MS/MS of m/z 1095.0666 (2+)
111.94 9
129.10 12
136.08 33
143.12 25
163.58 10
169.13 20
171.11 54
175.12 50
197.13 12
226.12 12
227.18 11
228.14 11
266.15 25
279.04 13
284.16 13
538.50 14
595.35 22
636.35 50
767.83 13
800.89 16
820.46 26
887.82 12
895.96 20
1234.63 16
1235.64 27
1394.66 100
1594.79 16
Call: AVLDPVSIC[Carbamidomethyl]GEEVALSFLNR [fairly high]
Modifications: carbamidomethylation on C9 | Elemental formula: C96H157N25O31S | Precursor error: -0.5 ppm | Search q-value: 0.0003 | Source protein: Metal-binding domain-containing protein (TB927.1.750, Q4GZE3) | Residues: 874-893 | Species: Trypanosoma brucei | Observed mass: 2188.119 Da | Order taken from the database: A1-V2, L3-D4, P5-V6, S7-I8, C9-V13, A14-L15, S16-N19
Fragment ions: [(143.12, "a2"), (169.13, "int. PV-CO"), (171.11, "b2"), (175.12, "y1"), (197.13, "int. PV"), (228.14, "int. LN"), (266.15, "int. PVS-H2O"), (284.16, "int. PVS"), (595.35, "b6"), (636.35, "y5"), (820.46, "y7"), (895.96, "y16(2+)"), (1394.66, "y12"), (1594.79, "y14")]

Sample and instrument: Sample organism: Trypanosoma brucei. Sample conditions: material: cells; time: bloodstream form. Protease: trypsin. Tandem mass spectra were obtained on Q Exactive. Where isotope peaks gave a fragment's charge, it was converted to its singly charged m/z.